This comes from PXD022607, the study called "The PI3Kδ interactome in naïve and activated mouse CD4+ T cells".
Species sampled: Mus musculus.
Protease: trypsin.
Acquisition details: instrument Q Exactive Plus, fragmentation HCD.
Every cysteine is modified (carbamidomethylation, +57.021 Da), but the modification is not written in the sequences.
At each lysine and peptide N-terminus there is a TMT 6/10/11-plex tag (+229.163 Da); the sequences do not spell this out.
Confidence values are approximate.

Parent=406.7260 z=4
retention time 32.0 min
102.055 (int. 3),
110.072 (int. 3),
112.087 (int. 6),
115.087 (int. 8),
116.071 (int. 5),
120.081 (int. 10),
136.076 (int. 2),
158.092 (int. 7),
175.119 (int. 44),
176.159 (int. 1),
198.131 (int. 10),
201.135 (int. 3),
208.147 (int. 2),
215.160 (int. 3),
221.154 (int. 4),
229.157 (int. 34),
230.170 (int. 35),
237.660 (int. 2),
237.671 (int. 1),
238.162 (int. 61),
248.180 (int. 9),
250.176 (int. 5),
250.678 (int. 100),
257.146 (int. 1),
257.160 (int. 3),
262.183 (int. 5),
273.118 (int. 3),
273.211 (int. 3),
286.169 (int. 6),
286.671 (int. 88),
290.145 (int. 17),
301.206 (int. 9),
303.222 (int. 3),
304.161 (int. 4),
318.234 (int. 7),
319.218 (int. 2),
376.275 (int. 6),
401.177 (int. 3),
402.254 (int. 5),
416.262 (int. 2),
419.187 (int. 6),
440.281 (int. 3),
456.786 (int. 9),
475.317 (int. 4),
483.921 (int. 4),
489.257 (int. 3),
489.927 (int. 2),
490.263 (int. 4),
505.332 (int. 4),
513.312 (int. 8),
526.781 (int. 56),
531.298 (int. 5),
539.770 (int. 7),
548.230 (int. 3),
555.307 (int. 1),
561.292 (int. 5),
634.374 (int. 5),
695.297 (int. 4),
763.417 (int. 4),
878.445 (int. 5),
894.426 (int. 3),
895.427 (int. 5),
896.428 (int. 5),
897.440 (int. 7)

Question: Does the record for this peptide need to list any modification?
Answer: None to report.

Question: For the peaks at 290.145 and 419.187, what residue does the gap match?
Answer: The two peaks differ by 129.042; this matches glutamate (E), residue mass 129.043.

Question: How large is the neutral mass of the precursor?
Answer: 1622.875 Da [(m/z − 1.00728) × 4].

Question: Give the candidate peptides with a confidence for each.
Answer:
* ARDKFEEDR (confidence 99%)

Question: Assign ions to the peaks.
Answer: 286.67 is b3^2; 526.78 is y6^2; 175.12 is y1; 230.17 is cleaved tag; 229.16 is b2^2; 290.15 is y2; 120.08 is Imm-F; 456.79 is b4-NH3^2; 301.21 is b1; 158.09 is y1-NH3; 112.09 is Imm-R-NH3; 419.19 is y3; 634.37 is internal KFE; 505.33 is internal KF; 763.42 is internal KFEE; 695.30 is y5; 273.12 is y2-NH3; 548.23 is y4; 440.28 is b2-NH3; 102.06 is Imm-E; 273.21 is a1; 401.18 is y3-H2O; 555.31 is b3-NH3